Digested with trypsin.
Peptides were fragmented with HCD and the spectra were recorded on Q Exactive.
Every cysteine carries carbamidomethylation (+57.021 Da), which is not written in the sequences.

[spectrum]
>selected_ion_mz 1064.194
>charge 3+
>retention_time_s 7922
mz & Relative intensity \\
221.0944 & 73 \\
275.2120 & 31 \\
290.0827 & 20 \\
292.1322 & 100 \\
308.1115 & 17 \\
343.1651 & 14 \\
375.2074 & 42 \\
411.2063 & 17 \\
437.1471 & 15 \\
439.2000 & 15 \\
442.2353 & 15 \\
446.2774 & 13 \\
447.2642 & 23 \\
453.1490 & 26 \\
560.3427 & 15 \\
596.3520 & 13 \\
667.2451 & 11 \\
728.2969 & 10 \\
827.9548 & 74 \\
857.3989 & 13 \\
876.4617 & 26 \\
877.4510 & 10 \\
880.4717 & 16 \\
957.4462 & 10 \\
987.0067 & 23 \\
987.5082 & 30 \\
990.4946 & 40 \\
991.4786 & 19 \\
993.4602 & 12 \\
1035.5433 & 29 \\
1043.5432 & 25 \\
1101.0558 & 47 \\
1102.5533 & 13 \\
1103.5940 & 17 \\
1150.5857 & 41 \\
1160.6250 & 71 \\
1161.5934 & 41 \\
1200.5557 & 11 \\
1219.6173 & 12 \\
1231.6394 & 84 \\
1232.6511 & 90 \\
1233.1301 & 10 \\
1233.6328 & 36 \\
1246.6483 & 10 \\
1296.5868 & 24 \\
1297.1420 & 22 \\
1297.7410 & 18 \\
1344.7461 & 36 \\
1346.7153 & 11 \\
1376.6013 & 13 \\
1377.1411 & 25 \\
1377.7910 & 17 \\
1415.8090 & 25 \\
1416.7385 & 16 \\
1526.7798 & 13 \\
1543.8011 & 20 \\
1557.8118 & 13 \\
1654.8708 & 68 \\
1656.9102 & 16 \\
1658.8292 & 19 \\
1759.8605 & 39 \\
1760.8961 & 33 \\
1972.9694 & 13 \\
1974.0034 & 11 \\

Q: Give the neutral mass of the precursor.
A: Result 3189.560 Da; calc: (m/z − 1.00728) × 3.

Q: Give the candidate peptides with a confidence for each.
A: GYAFCEYVDINVTDQAIAGLNGMQLGDKK 99%

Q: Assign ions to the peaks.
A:
- 221.0944: b_2
- 275.2120: y_2
- 290.0827: internal CE
- 292.1322: b_3
- 343.1651: internal DIN
- 411.2063: a_4
- 437.1471: internal FCE
- 439.2000: b_4
- 447.2642: y_4
- 560.3427: y_5
- 876.4617: y_8
- 987.0067: y_19++
- 987.5082: y_19++ M+1
- 990.4946: y_9
- 1043.5432: y_20++
- 1101.0558: y_21++
- 1103.5940: y_10
- 1150.5857: y_22++
- 1160.6250: y_11
- 1231.6394: y_12
- 1232.6511: y_12 M+1
- 1344.7461: y_13
- 1526.7798: y_15-NH3
- 1543.8011: y_15
- 1658.8292: y_16

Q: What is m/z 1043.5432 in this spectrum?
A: What appears at m/z 1043.5432 is y_20++, namely the last 20 residues (INVTDQAIAGLNGMQLGDKK), charge 2+.

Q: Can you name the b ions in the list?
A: b2, b3 and b4.

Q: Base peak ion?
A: m/z: 292.1322 | Ion: b_3 | Description: the first 3 residues (GYA), charge 1+